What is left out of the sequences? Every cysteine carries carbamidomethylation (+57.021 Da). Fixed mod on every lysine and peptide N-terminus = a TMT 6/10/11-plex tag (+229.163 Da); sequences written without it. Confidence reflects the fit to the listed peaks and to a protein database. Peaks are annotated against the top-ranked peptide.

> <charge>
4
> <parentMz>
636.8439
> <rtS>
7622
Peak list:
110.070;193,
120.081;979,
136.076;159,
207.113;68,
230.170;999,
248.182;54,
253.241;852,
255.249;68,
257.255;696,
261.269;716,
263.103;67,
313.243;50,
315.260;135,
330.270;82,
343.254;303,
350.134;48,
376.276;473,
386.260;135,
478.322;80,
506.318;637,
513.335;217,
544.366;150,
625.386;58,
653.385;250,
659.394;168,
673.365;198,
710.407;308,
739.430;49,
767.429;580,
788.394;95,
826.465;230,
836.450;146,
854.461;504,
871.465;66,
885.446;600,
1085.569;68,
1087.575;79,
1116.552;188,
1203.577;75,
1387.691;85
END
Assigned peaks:
376.28 → y1 +K
513.34 → y2 +H
673.37 → y3 +C
788.39 → y4 +D
885.45 → y5 +P
343.25 → b1 +L
506.32 → b2 +Y
653.39 → b3 +F
710.41 → b4 +G
767.43 → b5 +G
854.46 → b6 +S
1116.55 → b8 +FD
836.45 → b6-H2O
315.26 → a1
478.32 → a2
625.39 → a3
739.43 → a5
826.47 → a6
263.10 → int(FD)
350.13 → int(SFD)
544.37 → int(SVK)
659.39 → int(DSVK)
110.07 → imm(H)
120.08 → imm(F)
136.08 → imm(Y)
230.17 → cleaved tag
Peptide call: LYFGGSFDSVKPDCHK
Assignment confidence: high
Modified residues: only the fixed ones; Formula: C108[13C]12H181N24[15N]3O31S; Intensity explained: 72%; Bond coverage: 12 of 15; Organism: Mytilus galloprovincialis; Neutral mass: 2543.346 Da; Order taken from the database: F7-D8, S9-K11

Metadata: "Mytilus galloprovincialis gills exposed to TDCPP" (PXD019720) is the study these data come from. Sample from Mytilus galloprovincialis. Conditions of this sample: run type: fraction series; material: gills; mixed conditions: control, solvent control (acetone) and TDCPP 10 µg/L at 7 and 28 days; extract: high pH reversed-phase peptide fraction; fraction: fraction 7. Protein digestion was performed with trypsin. Which instrument? LTQ Orbitrap Elite.